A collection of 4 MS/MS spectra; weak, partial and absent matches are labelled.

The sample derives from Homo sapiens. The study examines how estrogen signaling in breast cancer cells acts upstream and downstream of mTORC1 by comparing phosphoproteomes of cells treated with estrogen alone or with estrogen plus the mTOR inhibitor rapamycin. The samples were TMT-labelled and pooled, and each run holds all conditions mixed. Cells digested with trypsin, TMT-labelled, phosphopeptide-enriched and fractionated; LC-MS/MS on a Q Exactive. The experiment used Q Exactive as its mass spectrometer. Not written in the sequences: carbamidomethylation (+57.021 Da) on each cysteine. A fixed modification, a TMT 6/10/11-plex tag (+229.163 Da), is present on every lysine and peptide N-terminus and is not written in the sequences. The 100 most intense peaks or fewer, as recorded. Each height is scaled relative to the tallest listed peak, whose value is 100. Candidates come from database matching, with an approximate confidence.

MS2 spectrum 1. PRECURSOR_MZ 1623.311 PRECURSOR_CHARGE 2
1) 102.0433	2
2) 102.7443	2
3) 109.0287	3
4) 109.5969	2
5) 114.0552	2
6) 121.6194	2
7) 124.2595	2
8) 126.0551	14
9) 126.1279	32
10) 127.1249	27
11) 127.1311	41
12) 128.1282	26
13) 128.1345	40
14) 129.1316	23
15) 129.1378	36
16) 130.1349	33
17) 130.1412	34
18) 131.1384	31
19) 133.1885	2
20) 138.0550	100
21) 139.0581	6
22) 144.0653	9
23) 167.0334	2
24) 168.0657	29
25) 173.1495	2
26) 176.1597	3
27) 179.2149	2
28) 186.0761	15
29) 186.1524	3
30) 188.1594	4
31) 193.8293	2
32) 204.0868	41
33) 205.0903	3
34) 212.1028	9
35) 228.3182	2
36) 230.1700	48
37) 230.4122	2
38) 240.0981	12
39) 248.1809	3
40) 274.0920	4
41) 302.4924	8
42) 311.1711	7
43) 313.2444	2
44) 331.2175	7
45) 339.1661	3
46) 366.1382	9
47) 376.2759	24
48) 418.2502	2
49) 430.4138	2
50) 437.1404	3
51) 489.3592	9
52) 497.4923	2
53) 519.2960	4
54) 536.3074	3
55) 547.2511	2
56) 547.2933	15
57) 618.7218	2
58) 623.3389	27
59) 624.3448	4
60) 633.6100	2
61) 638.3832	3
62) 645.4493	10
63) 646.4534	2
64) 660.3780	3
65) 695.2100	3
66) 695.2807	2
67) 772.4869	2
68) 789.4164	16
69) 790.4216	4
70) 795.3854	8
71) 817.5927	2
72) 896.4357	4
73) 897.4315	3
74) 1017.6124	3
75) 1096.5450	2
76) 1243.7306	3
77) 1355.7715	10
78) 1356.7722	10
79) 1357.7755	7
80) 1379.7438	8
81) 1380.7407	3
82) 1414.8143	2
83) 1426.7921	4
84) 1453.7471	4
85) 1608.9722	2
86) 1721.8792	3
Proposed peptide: TSEIEPKNS[+79.9663]PEDLGLSLTGDSCK as its M+1 isotope
Certainty: 98%
Neutral mass: 3244.607 Da (M+1 peak)
Identified fragments: 126.1279 [tag reporter], 127.1249 [tag reporter], 127.1311 [tag reporter], 128.1282 [tag reporter], 128.1345 [tag reporter], 129.1316 [tag reporter], 129.1378 [tag reporter], 130.1349 [tag reporter], 130.1412 [tag reporter], 131.1384 [tag reporter], 230.1700 [whole tag], 331.2175 [b1], 376.2759 [y1], 418.2502 [b2], 519.2960 [a3], 536.3074 [y2], 547.2933 [b3], 623.3389 [y3], 624.3448 [y3 M+1], 660.3780 [b4], 789.4164 [b5], 790.4216 [b5 M+1], 795.3854 [y5], 896.4357 [y6], 897.4315 [y6 M+1], 1096.5450 [y8], 1243.7306 [b7], 1379.7438 [y11], 1380.7407 [y11 M+1], 1426.7921 [b9-H3PO4]

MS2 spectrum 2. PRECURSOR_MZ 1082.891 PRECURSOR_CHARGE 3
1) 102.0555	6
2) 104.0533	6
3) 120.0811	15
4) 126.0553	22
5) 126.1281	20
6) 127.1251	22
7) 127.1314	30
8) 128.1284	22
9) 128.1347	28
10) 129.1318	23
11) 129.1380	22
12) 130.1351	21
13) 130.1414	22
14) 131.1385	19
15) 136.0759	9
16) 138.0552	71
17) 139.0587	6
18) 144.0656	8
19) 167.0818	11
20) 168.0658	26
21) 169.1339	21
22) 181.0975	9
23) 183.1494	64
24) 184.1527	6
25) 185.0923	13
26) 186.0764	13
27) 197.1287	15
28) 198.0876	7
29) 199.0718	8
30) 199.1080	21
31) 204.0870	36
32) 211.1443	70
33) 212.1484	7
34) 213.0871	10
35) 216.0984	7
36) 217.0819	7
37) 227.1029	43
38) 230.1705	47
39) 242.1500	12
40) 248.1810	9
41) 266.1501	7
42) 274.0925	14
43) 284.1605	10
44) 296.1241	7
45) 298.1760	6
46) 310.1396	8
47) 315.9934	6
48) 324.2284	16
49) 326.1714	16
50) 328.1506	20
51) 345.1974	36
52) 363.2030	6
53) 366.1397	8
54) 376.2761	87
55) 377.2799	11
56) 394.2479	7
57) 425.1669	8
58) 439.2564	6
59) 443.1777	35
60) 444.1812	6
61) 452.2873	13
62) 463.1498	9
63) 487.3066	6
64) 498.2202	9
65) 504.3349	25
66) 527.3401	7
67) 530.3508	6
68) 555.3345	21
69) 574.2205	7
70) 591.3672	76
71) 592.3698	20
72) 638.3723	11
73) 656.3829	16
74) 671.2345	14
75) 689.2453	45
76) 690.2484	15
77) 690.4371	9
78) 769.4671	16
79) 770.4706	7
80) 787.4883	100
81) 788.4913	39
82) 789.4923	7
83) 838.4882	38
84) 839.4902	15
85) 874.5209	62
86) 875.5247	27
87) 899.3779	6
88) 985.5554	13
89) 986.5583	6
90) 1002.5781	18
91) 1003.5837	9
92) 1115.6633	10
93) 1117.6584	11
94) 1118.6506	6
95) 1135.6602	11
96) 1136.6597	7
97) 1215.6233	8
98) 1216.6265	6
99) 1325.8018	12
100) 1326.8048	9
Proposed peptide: DPLTLS[+79.9663]PTVPETDMDPLLQSPVSQK
Certainty: 95%
Neutral mass: 3245.651 Da
Identified fragments: 102.0555 [imm E], 104.0533 [imm M], 126.1281 [tag reporter], 127.1251 [tag reporter], 127.1314 [tag reporter], 128.1284 [tag reporter], 128.1347 [tag reporter], 129.1318 [tag reporter], 129.1380 [tag reporter], 130.1351 [tag reporter], 130.1414 [tag reporter], 131.1385 [tag reporter], 230.1705 [whole tag], 266.1501 [int SPV-H2O], 284.1605 [int SPV], 298.1760 [int PTV], 310.1396 [int PET-H2O], 324.2284 [int PLL], 326.1714 [int VPE], 328.1506 [int PET], 345.1974 [b1], 376.2761 [y1], 377.2799 [y1 M+1], 394.2479 [y5(2+)], 439.2564 [int DPLL], 443.1777 [int PETD], 444.1812 [int PETD M+1], 452.2873 [int PLLQ], 463.1498 [int TDMD], 487.3066 [y2-NH3], 504.3349 [y2], 527.3401 [a3], 555.3345 [b3], 574.2205 [int PETDM], 591.3672 [y3], 592.3698 [y3 M+1], 638.3723 [b4-H2O], 656.3829 [b4], 689.2453 [int PETDMD], 690.2484 [int PETDMD M+1], 690.4371 [y4], 769.4671 [b5], 770.4706 [b5 M+1], 787.4883 [y5], 788.4913 [y5 M+1], 789.4923 [y5 M+2], 838.4882 [b6-H3PO4], 839.4902 [b6-H3PO4 M+1], 874.5209 [y6], 875.5247 [y6 M+1], 985.5554 [y7-NH3], 986.5583 [y7-NH3 M+1], 1002.5781 [y7], 1003.5837 [y7 M+1], 1115.6633 [y8], 1135.6602 [b9-H3PO4], 1136.6597 [b9-H3PO4 M+1], 1215.6233 [b9-H2O], 1216.6265 [b9-H2O M+1], 1325.8018 [y10], 1326.8048 [y10 M+1]

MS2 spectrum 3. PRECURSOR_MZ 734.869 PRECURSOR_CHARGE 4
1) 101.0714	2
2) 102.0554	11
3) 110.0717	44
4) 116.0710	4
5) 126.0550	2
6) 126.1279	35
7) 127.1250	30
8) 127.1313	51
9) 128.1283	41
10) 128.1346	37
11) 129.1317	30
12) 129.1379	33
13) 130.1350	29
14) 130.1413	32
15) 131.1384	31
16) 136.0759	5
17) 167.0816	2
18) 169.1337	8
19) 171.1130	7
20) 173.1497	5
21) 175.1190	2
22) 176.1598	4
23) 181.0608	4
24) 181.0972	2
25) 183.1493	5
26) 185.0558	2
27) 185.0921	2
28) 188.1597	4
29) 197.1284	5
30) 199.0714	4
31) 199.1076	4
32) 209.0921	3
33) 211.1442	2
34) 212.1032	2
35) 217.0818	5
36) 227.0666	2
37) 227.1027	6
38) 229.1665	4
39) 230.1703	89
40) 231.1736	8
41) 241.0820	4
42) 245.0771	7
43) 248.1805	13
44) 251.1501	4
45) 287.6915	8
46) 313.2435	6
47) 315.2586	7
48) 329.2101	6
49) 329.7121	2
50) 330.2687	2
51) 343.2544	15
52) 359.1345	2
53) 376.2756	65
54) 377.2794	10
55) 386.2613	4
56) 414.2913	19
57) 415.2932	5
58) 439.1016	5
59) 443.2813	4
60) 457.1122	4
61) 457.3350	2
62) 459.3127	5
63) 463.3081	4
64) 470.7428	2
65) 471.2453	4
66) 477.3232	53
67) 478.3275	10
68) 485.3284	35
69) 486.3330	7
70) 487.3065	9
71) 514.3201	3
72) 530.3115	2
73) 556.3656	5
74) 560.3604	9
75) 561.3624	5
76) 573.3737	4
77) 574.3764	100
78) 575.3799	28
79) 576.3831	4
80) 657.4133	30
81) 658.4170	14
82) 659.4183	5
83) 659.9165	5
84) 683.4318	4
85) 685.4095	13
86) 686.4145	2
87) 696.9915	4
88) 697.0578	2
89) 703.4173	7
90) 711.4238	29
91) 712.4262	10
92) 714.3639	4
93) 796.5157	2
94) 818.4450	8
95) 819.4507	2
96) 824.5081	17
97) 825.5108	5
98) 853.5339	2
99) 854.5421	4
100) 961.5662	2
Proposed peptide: none found
Neutral mass: 2935.447 Da

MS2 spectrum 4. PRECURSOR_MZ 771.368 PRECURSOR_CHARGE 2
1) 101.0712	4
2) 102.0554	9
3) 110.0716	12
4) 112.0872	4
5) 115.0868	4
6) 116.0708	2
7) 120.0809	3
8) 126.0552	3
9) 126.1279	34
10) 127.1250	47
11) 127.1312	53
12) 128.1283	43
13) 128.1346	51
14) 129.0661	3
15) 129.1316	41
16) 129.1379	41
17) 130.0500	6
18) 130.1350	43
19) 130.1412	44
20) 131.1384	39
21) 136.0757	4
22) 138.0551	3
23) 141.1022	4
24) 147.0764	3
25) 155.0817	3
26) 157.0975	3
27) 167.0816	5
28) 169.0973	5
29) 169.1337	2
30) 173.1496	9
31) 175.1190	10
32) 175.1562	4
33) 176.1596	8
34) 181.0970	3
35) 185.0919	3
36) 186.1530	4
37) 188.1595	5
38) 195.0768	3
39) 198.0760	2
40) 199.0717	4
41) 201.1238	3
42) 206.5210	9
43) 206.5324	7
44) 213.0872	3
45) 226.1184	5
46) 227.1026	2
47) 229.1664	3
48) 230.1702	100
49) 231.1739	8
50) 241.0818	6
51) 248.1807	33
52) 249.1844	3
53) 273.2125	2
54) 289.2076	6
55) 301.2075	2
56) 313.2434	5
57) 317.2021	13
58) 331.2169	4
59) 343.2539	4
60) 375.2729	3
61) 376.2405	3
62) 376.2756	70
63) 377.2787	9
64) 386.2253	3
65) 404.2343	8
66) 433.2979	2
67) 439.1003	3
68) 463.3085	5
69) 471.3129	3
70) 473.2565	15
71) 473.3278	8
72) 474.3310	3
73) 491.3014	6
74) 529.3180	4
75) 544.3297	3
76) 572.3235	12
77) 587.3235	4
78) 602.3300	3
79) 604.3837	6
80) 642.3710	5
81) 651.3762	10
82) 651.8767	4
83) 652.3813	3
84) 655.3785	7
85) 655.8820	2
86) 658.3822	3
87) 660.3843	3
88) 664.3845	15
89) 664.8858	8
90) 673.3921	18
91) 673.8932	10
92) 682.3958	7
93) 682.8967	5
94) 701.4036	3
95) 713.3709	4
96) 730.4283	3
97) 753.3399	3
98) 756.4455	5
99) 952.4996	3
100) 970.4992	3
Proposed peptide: SSS[+79.9663]VTS[+79.9663]IDK
Certainty: 75%
Also possible: SSS[+79.9663]VT[+79.9663]SIDK 20%
Positional isomers that this scan does not fully resolve.
Neutral mass: 1540.721 Da
Identified fragments for the leading candidate: 126.1279 [tag reporter], 127.1250 [tag reporter], 127.1312 [tag reporter], 128.1283 [tag reporter], 128.1346 [tag reporter], 129.1316 [tag reporter], 129.1379 [tag reporter], 130.1350 [tag reporter], 130.1412 [tag reporter], 131.1384 [tag reporter], 230.1702 [whole tag], 231.1739 [whole tag M+1], 289.2076 [a1], 317.2021 [b1], 376.2405 [a2], 376.2756 [y1], 377.2787 [y1 M+1], 386.2253 [b2-H2O], 404.2343 [b2], 473.2565 [b3-H3PO4], 491.3014 [y2], 572.3235 [b4-H3PO4], 604.3837 [y3], 753.3399 [b5-H2O]